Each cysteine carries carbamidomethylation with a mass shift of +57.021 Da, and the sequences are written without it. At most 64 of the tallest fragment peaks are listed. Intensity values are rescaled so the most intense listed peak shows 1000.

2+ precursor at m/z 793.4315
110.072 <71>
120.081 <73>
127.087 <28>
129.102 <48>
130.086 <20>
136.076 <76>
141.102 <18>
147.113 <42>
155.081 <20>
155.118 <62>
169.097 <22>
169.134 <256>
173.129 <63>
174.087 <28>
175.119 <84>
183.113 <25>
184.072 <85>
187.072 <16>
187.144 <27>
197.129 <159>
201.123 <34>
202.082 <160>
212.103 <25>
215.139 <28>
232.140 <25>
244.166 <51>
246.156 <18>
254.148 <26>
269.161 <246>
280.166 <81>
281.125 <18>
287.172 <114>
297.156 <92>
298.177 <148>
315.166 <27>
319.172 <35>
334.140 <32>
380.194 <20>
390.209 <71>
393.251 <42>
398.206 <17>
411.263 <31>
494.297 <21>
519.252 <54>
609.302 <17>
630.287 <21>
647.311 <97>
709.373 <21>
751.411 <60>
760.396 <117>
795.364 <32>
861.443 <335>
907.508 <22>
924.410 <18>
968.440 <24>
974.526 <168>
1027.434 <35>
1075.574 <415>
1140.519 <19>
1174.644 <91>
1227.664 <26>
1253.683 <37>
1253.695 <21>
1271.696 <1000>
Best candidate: GGSIPVTITLQEASGR (confident, 99%)
Chemical formula: C67H116N20O24 | Monoisotopic mass: 1584.8471 Da | Explained intensity: 75% | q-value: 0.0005 | Observed mass: 1584.848 Da | Termini: one end was not made by the enzyme | Order not fixed by the main ion series: G1-S3
Labelled peaks: 169.134: int PV-28, 173.129: int SI-28, 174.087: a3, 175.119: y1, 183.113: int SI-18, 184.072: b3-18, 187.144: int TI-28, 197.129: int PV, 201.123: int SI, 202.082: b3, 215.139: int TI, 232.140: y2, 280.166: int SIP-18, 287.172: a4, 297.156: b4-18, 298.177: int SIP, 315.166: b4, 319.172: y3, 390.209: y4, 411.263: int IPVT, 519.252: y5, 630.287: y6-17, 647.311: y6, 760.396: y7, 861.443: y8, 974.526: y9, 1075.574: y10, 1174.644: y11, 1253.683: y12-18, 1271.696: y12

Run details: Organisms in this study: Spodoptera frugiperda and Trichoplusia ni. Recorded for this sample: strain: Sf21; material: cells; extract: tryptic peptides, high pH reversed-phase prefractionated; method: MaxQuant Andromeda peak list, HCD FTMS. The proteins had been digested by trypsin. These are deconvoluted peaks, so an ion of higher charge, the precursor included, can appear at its 1+ m/z.